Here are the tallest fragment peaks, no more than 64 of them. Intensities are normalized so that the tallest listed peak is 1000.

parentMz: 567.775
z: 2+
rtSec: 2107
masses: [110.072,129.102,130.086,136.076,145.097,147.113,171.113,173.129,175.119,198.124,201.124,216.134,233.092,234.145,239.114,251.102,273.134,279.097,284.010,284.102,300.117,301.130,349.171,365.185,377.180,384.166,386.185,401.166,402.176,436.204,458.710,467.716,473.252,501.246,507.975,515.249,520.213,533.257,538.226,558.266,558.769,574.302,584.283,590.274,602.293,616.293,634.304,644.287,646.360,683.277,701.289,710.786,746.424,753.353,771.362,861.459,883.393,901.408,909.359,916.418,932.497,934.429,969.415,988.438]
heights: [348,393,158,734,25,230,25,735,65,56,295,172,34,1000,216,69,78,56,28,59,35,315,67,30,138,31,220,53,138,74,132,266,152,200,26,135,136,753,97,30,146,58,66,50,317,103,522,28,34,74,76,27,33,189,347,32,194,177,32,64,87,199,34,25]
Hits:
#1 SLYHTPSDSK (confident, 99%)
Modifications: none
Bonds covered: 8 of 9
From protein: Probable helicase senataxin (SETX, Q7Z333)
Protein positions: 2507-2516
Measured neutral mass: 1133.535 Da
Order taken from the database: S1-L2
Peak annotations:
110.072 → Imm-H
129.102 → y(1)-18
130.086 → y(1)-17
136.076 → Imm-Y
147.113 → y(1)
173.129 → a(2)
201.124 → b(2)
216.134 → y(2)-18
234.145 → y(2)
239.114 → int(HT)
273.134 → int(YH-28)
300.117 → int(PSD)
301.130 → int(YH)
349.171 → y(3)
377.180 → y(7)-18^2
384.166 → int(YHT-18)
386.185 → y(7)^2
401.166 → int(TPSD)
402.176 → int(YHT)
436.204 → y(4)
458.710 → y(8)-18^2
467.716 → y(8)^2
473.252 → a(4)
501.246 → b(4)
515.249 → y(5)-18
533.257 → y(5)
558.769 → precursor-18^2
574.302 → a(5)
584.283 → b(5)-18
602.293 → b(5)
616.293 → y(6)-18
634.304 → y(6)
753.353 → y(7)-18
771.362 → y(7)
883.393 → b(8)-18
901.408 → b(8)
916.418 → y(8)-18
934.429 → y(8)
988.438 → b(9)

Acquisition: Sample origin: Homo sapiens. Fragmentation by HCD.